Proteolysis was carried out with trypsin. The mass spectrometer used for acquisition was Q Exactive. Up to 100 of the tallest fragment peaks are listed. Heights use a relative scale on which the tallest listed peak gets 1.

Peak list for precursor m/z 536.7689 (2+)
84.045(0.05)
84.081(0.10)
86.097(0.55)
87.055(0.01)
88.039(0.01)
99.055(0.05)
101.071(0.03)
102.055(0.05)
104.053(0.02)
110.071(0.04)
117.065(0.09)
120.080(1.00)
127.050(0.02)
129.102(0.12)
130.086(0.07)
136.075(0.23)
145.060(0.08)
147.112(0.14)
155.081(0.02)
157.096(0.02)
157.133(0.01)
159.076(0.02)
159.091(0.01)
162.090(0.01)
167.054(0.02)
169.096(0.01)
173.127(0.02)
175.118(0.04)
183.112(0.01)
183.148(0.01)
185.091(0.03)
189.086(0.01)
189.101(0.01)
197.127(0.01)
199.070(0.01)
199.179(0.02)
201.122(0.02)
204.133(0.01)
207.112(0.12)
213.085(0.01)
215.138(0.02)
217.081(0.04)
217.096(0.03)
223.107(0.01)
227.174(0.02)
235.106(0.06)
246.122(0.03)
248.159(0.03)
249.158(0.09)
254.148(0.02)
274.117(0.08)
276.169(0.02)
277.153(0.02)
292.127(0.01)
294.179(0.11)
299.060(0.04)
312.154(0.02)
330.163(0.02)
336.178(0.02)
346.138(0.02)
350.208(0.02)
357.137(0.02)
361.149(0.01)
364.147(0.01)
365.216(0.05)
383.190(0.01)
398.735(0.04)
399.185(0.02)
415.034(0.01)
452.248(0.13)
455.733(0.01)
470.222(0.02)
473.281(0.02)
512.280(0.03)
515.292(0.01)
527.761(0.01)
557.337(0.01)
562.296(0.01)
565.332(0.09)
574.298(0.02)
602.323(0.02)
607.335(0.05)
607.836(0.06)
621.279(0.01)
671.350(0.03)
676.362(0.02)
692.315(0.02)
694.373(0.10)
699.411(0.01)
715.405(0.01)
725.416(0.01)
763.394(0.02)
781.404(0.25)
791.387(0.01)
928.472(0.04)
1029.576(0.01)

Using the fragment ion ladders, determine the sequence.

With a charge of 2+, the precursor at m/z 536.7689 amounts to 1071.523 Da as a neutral molecule.

y ions read from the C-terminal end; the starting point is water plus a proton (19.018):
y1 147.112: +128.094 = K
y2 294.179: +147.067 = F
y3 365.216: +71.037 = A
y4 452.248: +87.032 = S
y5 565.332: +113.084 = L/I
y6 694.373: +129.041 = E
y7 781.404: +87.031 = S
y8 928.472: +147.068 = F
Mass difference, last y ion to MH+: 144.06 = possibly G + S (order not shown)

The b-ion series, read from the N-terminus, with a start of 1.007 (one proton):
b2 145.060: +144.053 = possibly G + S (order not shown)
b3 292.127: +147.067 = F
b ion 621.279: +329.152 = a stretch that the mass alone does not identify

So far the sequence reads {144.053}FSELSAFK, with masses in place of the unread parts. L stands for leucine or isoleucine, which have the same mass.

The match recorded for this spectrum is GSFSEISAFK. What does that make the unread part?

GS accounts for the 144.053 gap (calc. 144.053).
Calculated mass 1071.524 Da; observed 1071.523 Da.

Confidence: near certain, 99%
Peak annotations:
ion	m/z
y1	147.112
y2	294.179
y3	365.216
y4	452.248
y5	565.332
y6	694.373
y7	781.404
y8	928.472
b2	145.060
b3	292.127
b6	621.279
y1-H2O	129.102
y1-NH3	130.086
y2-H2O	276.169
y2-NH3	277.153
y6-H2O	676.362
y7-H2O	763.394
y8-H2O^2+	455.733
b2-H2O	127.050
b3-H2O	274.117
b4-H2O	361.149
a2	117.065
parent-H2O^2+	527.761
SA internal	159.076
IS-CO internal	173.127
IS-H2O internal	183.112
SE-CO internal	189.086
SE-H2O internal	199.070
IS internal	201.122
SF-CO internal	207.112
SE internal	217.081
SF-H2O internal	217.096
SF internal	235.106
SEI-H2O internal	312.154
SEI internal	330.163
FSE-H2O internal	346.138
FSE internal	364.147
E-H2O immonium	84.045
K-NH3 immonium	84.081
L/I immonium	86.097
E immonium	102.055
F immonium	120.080